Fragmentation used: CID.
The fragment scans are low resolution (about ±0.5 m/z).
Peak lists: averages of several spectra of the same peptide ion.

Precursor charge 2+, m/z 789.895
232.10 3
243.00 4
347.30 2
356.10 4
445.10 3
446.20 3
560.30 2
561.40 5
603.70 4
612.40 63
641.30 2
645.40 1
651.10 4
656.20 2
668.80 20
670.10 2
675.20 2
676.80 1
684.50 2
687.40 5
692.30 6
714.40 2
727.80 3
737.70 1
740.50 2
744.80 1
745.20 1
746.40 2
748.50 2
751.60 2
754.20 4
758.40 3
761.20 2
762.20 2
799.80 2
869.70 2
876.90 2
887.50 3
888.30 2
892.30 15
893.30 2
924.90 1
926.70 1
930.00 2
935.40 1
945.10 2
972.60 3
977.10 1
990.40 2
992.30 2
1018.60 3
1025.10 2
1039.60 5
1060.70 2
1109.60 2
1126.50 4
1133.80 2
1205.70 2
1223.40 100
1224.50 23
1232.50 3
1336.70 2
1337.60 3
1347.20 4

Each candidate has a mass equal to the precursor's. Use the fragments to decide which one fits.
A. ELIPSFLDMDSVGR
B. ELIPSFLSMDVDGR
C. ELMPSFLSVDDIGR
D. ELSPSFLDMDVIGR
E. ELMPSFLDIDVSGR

Candidate B. b and y ions that find a matching peak: 12 for A, 20 for B, 8 for C, 5 for D and 8 for E.

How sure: 99%
Peak annotations: [(1223.40, "y(11)+"), (612.40, "y(11)++"), (1224.50, "y(11)+ isotope"), (668.80, "y(12)++"), (892.30, "y(8)+"), (692.30, "y(6)+"), (561.40, "y(5)+"), (687.40, "b(6)+"), (1039.60, "y(9)+"), (243.00, "b(2)+"), (356.10, "b(3)+"), (1126.50, "y(10)+"), (1018.60, "b(9)+"), (446.20, "y(4)+"), (1232.50, "b(11)+"), (887.50, "b(8)+"), (232.10, "y(2)+"), (1336.70, "y(12)+"), (893.30, "y(8)+ isotope"), (762.20, "y(7)-NH3+"), (347.30, "y(3)+"), (1205.70, "y(11)-H2O+")]